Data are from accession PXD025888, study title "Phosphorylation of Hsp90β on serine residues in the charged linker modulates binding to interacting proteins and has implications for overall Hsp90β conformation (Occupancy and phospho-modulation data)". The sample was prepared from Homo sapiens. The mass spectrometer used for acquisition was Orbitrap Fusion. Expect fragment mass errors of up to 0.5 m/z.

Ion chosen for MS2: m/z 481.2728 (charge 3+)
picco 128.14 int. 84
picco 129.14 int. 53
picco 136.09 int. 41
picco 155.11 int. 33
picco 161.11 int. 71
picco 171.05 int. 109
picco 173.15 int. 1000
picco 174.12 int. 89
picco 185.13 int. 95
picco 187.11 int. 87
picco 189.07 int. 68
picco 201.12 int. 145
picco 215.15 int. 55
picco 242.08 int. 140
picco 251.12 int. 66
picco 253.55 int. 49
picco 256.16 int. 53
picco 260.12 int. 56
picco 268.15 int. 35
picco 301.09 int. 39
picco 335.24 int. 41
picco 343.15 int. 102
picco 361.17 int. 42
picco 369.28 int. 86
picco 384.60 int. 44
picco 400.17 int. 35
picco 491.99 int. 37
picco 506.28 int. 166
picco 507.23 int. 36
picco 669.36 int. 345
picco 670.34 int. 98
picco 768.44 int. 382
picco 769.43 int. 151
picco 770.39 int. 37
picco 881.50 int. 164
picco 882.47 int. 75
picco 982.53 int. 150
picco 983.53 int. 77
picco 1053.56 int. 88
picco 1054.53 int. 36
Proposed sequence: TVTSATIVYHLAR(+10.01), probability 0.99
Formula: C58[13C]6H106N14[15N]4O19; Precursor mass error: +0.1 ppm; Cleavages seen: 10 of 12; From protein: Regulator of nonsense transcripts 1 (UPF1, Q92900); Location: 510-522
Marked peaks:
  173.15 a2
  768.44 y6
  669.36 y5
  506.28 y4
  881.50 y7
  769.43 y6 iso1
  982.53 y8
  201.12 b2
  670.34 y5 iso1
  185.13 y1
  1053.56 y9
  369.28 y3
  983.53 y8 iso1
  882.47 y7 iso1
  256.16 y2
  253.55 y4^2
  384.60 y6^2
  361.17 a4
  335.24 y5^2
  136.09 imm. Y
  491.99 y8^2
  1054.53 y9 iso1
  507.23 y4 iso1